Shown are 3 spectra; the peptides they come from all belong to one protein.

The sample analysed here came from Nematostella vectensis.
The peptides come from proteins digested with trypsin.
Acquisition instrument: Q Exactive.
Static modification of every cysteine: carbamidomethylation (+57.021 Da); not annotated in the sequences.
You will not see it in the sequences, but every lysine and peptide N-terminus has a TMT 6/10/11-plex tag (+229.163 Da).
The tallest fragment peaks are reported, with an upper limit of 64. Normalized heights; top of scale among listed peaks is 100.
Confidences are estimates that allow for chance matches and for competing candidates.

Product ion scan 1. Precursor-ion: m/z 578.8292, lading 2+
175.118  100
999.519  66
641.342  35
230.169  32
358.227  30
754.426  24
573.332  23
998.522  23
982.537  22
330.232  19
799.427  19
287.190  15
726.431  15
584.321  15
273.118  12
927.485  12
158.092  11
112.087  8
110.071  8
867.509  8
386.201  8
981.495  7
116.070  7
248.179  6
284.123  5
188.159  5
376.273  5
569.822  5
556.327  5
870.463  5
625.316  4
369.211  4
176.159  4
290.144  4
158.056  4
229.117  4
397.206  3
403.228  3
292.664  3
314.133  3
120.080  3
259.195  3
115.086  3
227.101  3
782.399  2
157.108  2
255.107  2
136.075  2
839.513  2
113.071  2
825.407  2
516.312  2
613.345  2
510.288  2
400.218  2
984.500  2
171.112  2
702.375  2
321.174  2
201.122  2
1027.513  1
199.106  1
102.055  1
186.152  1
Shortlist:
#1 GAPEGILDR, probability 0.99
Annotation:
mz,ion
102.055,E immonium
112.087,R-NH3 immonium
157.108,y1-H2O
158.092,y1-NH3
171.112,internal GI
175.118,y1
199.106,internal PE-CO
201.122,internal LD-CO
227.101,internal PE
229.117,internal LD
230.169,cleaved tag
259.195,a1
273.118,y2-NH3
284.123,internal PEG
287.190,b1
290.144,y2
330.232,a2
358.227,b2
386.201,y3-NH3
397.206,internal PEGI
400.218,y7++
403.228,y3
510.288,internal PEGIL
516.312,y4
556.327,a4
569.822,precursor-H2O++
573.332,y5
584.321,b4
613.345,a5
625.316,internal PEGILD
641.342,b5
702.375,y6
726.431,a6
754.426,b6
782.399,y7-NH3
799.427,y7
839.513,a7
867.509,b7
870.463,y8
982.537,b8

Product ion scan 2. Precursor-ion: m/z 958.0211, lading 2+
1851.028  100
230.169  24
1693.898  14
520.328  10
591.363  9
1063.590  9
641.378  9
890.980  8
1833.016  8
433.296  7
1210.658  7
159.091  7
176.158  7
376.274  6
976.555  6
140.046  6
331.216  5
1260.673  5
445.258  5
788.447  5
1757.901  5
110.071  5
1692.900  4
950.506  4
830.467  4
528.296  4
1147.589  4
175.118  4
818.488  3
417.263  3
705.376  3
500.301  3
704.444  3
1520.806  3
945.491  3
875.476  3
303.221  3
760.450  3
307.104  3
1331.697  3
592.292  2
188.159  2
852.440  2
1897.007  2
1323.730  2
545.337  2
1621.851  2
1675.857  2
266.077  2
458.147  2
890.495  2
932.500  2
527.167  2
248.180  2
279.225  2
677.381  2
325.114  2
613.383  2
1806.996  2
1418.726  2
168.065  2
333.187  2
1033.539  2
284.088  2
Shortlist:
#1 TNM[+15.9949]LFSGTNIASGK, probability 0.99
Annotation:
mz,ion
230.169,cleaved tag
303.221,a1
331.216,b1
376.274,y1
417.263,a2
433.296,y2
445.258,b2
520.328,y3
528.296,b3-CH4SO
591.363,y4
592.292,b3
641.378,b4-CH4SO
677.381,a4
704.444,y5
705.376,b4
788.447,b5-CH4SO
818.488,y6
852.440,b5
875.476,b6-CH4SO
932.500,b7-CH4SO
976.555,y8
1033.539,b8-CH4SO
1063.590,y9
1147.589,b9-CH4SO
1210.658,y10
1260.673,b10-CH4SO
1323.730,y11

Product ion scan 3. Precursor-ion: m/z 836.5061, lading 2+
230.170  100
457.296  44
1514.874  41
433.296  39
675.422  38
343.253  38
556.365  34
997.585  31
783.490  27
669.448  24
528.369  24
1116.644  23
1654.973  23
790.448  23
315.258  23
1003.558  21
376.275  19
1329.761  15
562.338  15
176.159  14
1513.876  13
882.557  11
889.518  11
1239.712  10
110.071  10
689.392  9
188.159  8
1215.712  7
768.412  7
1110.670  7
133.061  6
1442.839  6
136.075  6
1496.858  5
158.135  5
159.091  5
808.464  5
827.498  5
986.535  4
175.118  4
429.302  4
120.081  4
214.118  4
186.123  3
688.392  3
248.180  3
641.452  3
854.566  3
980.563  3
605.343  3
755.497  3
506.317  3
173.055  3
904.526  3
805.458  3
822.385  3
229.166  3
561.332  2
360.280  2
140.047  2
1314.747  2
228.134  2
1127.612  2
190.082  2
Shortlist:
#1 LNVLNVDLEGK, probability 0.99
Annotation:
mz,ion
186.123,internal NV-CO
214.118,internal NV
228.134,internal LN
230.170,cleaved tag
315.258,a1
343.253,b1
376.275,y1
429.302,a2
433.296,y2
457.296,b2
528.369,a3
556.365,b3
562.338,y3
641.452,a4
669.448,b4
675.422,y4
755.497,a5
783.490,b5
790.448,y5
827.498,precursor-H2O++
854.566,a6
882.557,b6
889.518,y6
980.563,b7-NH3
986.535,y7-NH3
997.585,b7
1003.558,y7
1110.670,b8
1116.644,y8
1215.712,y9
1239.712,b9
1329.761,y10

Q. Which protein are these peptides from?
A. Calcium-transporting ATPase (NEMVEDRAFT_v1g160437, A7RM93).

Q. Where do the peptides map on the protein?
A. TNMLFSGTNIASGK (205-218), LNVLNVDLEGK (452-462), GAPEGILDR (519-527).

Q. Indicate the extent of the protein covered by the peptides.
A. The covered part amounts to 34 of 1005 residues (3%).